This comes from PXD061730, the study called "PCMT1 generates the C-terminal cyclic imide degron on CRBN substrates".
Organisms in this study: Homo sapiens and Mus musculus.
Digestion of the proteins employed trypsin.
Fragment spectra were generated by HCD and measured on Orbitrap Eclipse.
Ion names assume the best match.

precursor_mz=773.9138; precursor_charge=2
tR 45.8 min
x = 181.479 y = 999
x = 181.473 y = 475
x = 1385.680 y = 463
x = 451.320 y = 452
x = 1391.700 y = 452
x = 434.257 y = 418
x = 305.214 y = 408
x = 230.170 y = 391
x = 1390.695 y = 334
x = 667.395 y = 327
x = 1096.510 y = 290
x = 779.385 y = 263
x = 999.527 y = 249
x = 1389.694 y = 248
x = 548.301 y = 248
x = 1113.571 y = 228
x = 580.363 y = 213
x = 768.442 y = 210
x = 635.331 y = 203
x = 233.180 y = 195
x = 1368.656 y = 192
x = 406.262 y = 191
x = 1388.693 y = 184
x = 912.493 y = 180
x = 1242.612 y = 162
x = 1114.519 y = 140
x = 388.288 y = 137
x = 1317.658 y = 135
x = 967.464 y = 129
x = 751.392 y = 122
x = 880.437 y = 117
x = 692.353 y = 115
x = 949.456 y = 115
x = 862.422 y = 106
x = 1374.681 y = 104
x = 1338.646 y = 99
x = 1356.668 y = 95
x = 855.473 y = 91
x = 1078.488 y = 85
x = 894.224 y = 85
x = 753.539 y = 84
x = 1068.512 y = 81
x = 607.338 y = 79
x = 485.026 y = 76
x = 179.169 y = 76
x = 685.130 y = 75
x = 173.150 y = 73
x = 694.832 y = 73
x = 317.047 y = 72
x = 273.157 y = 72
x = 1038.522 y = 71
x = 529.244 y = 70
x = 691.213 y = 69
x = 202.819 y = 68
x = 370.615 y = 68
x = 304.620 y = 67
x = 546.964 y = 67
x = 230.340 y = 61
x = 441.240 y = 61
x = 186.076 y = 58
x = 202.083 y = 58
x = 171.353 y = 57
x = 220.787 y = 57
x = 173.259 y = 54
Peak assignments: 305.214 is whole tag, 406.262 is a(1), 434.257 is b(1), 451.320 is y(1), 548.301 is b(2), 580.363 is y(2), 607.338 is a(3), 635.331 is b(3), 667.395 is y(3), 692.353 is b(4), 751.392 is a(5), 768.442 is y(4), 779.385 is b(5), 855.473 is y(5), 862.422 is b(6)-H2O, 880.437 is b(6), 912.493 is y(6), 949.456 is b(7)-H2O, 967.464 is b(7), 999.527 is y(7), 1068.512 is a(8), 1078.488 is b(8)-H2O, 1096.510 is b(8), 1113.571 is y(8)
Peptide call: (tmtpro)-ENSGSTSEK(tmtpro) (prob. 0.99)
PTMs: a TMTpro tag on the N-terminus and a TMTpro tag on K9
Molecular formula: C51[13C]14H109N13[15N]4O25
Calculated monoisotopic mass: 1545.8132 Da
Share of listed intensity explained: 44%
Observed mass: 1545.813 Da